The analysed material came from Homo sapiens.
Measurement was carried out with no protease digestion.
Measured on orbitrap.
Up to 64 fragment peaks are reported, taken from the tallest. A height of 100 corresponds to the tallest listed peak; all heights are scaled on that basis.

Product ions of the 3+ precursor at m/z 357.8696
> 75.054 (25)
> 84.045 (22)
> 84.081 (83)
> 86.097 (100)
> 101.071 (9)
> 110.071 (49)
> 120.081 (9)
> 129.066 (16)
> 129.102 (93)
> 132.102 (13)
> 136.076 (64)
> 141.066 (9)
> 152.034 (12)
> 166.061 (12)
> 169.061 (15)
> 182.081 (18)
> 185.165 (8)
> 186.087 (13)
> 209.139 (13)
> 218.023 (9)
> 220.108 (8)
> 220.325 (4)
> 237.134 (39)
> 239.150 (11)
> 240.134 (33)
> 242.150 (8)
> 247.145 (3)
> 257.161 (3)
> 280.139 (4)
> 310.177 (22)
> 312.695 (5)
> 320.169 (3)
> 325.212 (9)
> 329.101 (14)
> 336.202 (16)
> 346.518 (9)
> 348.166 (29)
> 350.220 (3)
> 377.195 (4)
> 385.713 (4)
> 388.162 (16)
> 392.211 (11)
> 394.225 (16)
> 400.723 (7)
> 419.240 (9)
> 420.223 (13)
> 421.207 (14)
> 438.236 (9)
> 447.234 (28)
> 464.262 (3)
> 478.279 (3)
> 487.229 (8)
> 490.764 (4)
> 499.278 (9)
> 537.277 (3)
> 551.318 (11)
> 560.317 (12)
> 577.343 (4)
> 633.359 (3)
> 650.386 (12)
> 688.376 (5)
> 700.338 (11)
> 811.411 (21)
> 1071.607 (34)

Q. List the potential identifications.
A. {"GQVHVIQKY": "99%"}

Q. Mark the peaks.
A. immonium Q-NH3 84.045, immonium K-NH3 84.081, immonium L/I 86.097, immonium Q 101.071, immonium H 110.071, immonium Y 136.076, b2-NH3 169.061, y1 182.081, b2 186.087, a3 257.161, y2 310.177, internal-VHV 336.202, internal-HVI 350.220, y6-NH3^2 385.713, y6^2 394.225, y3-H2O 420.223, y3-NH3 421.207, y3 438.236, internal-QVHV 464.262, internal-HVIQ 478.279, y8-NH3^2 499.278, y4 551.318, y5-NH3 633.359, y5 650.386